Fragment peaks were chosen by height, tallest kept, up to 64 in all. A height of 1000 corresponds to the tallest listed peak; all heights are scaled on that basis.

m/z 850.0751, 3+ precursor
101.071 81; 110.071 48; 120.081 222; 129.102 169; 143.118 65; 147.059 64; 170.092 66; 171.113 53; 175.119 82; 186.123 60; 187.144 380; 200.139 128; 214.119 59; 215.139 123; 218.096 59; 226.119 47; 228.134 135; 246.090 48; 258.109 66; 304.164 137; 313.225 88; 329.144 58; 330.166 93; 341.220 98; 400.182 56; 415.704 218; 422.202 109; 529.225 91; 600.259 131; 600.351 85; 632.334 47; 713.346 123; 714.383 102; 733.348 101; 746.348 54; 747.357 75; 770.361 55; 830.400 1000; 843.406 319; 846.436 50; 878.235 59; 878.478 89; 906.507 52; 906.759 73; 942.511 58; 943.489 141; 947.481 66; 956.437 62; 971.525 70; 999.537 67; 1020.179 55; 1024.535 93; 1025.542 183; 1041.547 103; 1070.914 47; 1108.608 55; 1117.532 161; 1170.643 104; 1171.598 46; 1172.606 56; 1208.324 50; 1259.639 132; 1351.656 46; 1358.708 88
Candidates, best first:
1) AADAAEAIGEGLQSFC[+71.0371]IPGSVADER | 0.90
Calculated mass: 2547.1911 Da
Bond coverage: 14 of 24
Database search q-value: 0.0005
Protein match: GGGtGRT protein (Amuc_1903, B2UNK1)
Location: 74-98
Protein's organism: Akkermansia muciniphila
Residues the ladder does not order: A1-D3, E10-G11, L12-F15, G19-D23
Identified fragments: {"101.071": "imm(Q)", "120.081": "imm(F)", "175.119": "y1", "258.109": "b3", "304.164": "y2", "329.144": "b4", "400.182": "b5", "415.704": "y8^2+", "529.225": "b6", "600.259": "b7", "713.346": "b8", "733.348": "y7", "770.361": "b9", "830.400": "y8", "943.489": "y9", "956.437": "b11", "1117.532": "y10"}

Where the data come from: Sampled organism(s): Akkermansia muciniphila ATCC BAA-835. Recorded for this sample: strain: MucT (ATCC BAA-835); material: cells; medium: basal medium; treatment: vehicle control; time: 12 h. The proteins were cleaved with trypsin. Fragmentation by HCD; spectra measured on Orbitrap Exploris 480.